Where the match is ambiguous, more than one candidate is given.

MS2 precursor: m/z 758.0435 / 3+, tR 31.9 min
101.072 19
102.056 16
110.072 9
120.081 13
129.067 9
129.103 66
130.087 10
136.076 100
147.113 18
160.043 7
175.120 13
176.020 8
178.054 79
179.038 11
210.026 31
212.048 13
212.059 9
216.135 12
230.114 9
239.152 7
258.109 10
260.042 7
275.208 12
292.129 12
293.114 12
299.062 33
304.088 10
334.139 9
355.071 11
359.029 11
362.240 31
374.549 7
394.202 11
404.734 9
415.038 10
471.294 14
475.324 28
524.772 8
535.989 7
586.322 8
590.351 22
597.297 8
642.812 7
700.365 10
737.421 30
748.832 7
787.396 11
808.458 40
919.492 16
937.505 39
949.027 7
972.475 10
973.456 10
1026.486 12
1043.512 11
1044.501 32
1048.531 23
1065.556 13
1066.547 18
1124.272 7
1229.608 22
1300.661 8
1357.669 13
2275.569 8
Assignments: {"147.113": "y1+ +K", "275.208": "y2+ +K", "362.240": "y3+ +S", "475.324": "y4+ +I", "590.351": "y5+ +D", "737.421": "y6+ +F", "808.458": "y7+ +A", "404.734": "y7++", "937.505": "y8+ +E", "1066.547": "y9+ +Q[+0.9840]", "1229.608": "y10+ +Y", "1357.669": "y12+ +GA", "471.294": "b4+", "586.322": "b5+ +D", "700.365": "b6+ +N", "787.396": "b7+ +S", "394.202": "b7++", "972.475": "b9+ +QG", "1043.512": "b10+ +A", "129.103": "y1-H2O+", "130.087": "y1-NH3+", "919.492": "y8-H2O+", "1048.531": "y9-H2O+", "524.772": "y9-H2O++", "239.152": "b2-H2O+", "1026.486": "b10-NH3+", "129.067": "int(GA)", "216.135": "int(SK)", "230.114": "int(QT)", "292.129": "int(GAY)", "293.114": "int(YQ[+0.9840])", "334.139": "int(AFD)", "101.072": "imm(Q)", "102.056": "imm(E)", "120.081": "imm(F)", "136.076": "imm(Y)"}
Peptide: KQTIDNSQGAYQ[+0.9840]EAFDISKK 95%
Formula: C98H154N26O36
Calculated monoisotopic mass: 2271.1019 Da
Intensity explained: 64%
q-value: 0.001
Taxon: Homo sapiens
Residues whose order the peaks leave open: K1-I4

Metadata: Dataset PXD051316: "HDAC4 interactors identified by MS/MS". In terms of species, the sample is from Homo sapiens. Experimental condition: strain: SK-LMS-1; material: cell lysate; genotype: HDAC4-GFP expression; treatment: HDAC4-GFP pull-down (GFP-Trap beads); extract: immunoprecipitate, in-gel trypsin digest; method: nano LC-MS/MS, Top20 data-dependent acquisition. The protease here was trypsin. Dissociation method: HCD.